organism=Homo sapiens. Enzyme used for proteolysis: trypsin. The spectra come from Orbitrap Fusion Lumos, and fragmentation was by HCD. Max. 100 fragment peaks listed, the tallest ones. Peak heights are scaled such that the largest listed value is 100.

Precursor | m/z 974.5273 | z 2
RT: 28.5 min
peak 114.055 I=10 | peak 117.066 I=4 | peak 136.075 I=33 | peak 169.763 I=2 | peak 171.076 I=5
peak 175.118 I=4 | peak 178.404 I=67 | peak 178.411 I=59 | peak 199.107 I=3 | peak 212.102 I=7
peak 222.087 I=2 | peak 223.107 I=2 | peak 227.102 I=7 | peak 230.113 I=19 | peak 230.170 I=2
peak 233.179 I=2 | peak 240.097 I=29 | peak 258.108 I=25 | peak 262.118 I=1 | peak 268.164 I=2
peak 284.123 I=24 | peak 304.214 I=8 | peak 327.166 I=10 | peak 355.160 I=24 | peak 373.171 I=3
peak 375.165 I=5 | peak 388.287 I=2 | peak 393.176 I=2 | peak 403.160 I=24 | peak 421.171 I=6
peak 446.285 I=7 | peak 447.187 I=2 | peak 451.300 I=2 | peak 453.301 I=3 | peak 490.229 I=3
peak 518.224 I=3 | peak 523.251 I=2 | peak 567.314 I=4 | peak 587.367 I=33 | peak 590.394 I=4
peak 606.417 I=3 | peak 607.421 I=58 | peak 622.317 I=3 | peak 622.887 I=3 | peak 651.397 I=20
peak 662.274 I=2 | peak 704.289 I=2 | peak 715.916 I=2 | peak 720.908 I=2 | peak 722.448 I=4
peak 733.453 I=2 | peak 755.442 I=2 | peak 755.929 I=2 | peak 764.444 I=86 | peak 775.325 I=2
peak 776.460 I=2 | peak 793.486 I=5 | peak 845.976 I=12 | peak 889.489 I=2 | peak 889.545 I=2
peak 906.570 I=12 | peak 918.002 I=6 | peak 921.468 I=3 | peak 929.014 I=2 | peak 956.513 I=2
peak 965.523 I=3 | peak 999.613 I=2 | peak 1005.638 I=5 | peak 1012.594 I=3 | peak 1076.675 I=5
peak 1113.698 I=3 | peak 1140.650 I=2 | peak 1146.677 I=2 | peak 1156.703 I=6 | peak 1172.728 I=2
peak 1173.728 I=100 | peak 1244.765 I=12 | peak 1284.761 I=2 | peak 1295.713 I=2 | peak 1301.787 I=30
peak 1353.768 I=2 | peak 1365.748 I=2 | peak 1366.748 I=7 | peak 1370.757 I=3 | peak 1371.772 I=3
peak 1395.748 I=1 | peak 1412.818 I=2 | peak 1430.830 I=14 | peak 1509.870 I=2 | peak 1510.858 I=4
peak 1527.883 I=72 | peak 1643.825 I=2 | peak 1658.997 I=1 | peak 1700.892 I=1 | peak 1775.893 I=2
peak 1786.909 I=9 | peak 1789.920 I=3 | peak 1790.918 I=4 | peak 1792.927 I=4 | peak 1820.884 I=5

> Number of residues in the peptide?
16 amino acid residues.

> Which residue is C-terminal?
It is arginine (R).

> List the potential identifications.
1. (ac)-AGSYPEGAPAVLADK(tmtpro)R: 0.99

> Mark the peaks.
175.118: y1 +R, 607.421: y2 +K(tmtpro), 722.448: y3 +D, 793.486: y4 +A, 906.570: y5 +L, 1005.638: y6 +V, 1076.675: y7 +A, 1173.728: y8 +P, 587.367: y8^2, 1244.765: y9 +A, 622.887: y9^2, 1301.787: y10 +G, 651.397: y10^2, 1430.830: y11 +E, 715.916: y11^2, 1527.883: y12 +P, 764.444: y12^2, 845.976: y13^2 +Y, 889.489: y14^2 +S, 918.002: y15^2 +G, 114.055: b1 +(ac)-A, 171.076: b2 +G, 258.108: b3 +S, 421.171: b4 +Y, 518.224: b5 +P, 704.289: b7 +EG, 775.325: b8 +A, 590.394: y2-NH3, 776.460: y4-NH3, 889.545: y5-NH3, 1156.703: y8-NH3, 1284.761: y10-NH3, 1412.818: y11-H2O, 1509.870: y12-H2O, 1510.858: y12-NH3, 755.442: y12-H2O^2, 755.929: y12-NH3^2, 240.097: b3-H2O, 403.160: b4-H2O, 230.113: a3, 393.176: a4, 490.229: a5, 965.523: parent-H2O^2, 199.107: internal-PE-CO, 227.102: internal-PE, 268.164: internal-PAV, 284.123: internal-PEG, 355.160: internal-PEGA, 447.187: internal-YPEG, 523.251: internal-PEGAPA, 567.314: internal-PAVLAD, 136.075: imm Y

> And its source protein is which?
tRNA N(3)-cytidine methyltransferase METTL2A (METTL2A, Q96IZ6), residues 2 to 17.

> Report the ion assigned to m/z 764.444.
Assignment for m/z 764.444: y12^2, i.e. the last 12 residues (PEGAPAVLADKR), charge 2+.

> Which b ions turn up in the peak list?
b1, b2, b3, b4, b5, b7 and b8.